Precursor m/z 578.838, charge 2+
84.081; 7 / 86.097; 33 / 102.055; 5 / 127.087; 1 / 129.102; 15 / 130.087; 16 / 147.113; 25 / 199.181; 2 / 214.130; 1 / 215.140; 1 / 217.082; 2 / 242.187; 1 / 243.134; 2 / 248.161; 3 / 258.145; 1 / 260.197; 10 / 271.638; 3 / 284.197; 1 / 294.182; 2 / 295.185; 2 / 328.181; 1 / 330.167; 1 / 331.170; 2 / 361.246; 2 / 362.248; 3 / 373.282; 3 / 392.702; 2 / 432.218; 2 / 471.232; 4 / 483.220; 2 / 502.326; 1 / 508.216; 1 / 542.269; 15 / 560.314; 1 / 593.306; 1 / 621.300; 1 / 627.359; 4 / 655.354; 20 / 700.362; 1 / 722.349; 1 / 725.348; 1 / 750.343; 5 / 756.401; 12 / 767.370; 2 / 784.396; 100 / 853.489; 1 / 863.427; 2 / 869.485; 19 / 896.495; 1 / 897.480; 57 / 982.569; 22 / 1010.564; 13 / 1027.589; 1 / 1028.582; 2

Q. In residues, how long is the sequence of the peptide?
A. Residues: 9.

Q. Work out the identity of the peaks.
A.
y1 147.113
y2 260.197
y3 373.282
y4 502.326
b5 655.354
b5^2 328.181
b6 784.396
b6^2 392.702
b7 897.480
b8 1010.564
y1-H2O 129.102
y1-NH3 130.087
y2-H2O 242.187
b6-NH3 767.370
a5 627.359
a6 756.401
a7 869.485
a8 982.569
int EI-CO 215.140
int EI 243.134
imm. K-NH3 84.081
imm. L/I 86.097
imm. E 102.055

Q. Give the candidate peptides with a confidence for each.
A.
  (+42.01)-INRQTEIIK 0.98

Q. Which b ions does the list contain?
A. b5, b6, b7 and b8.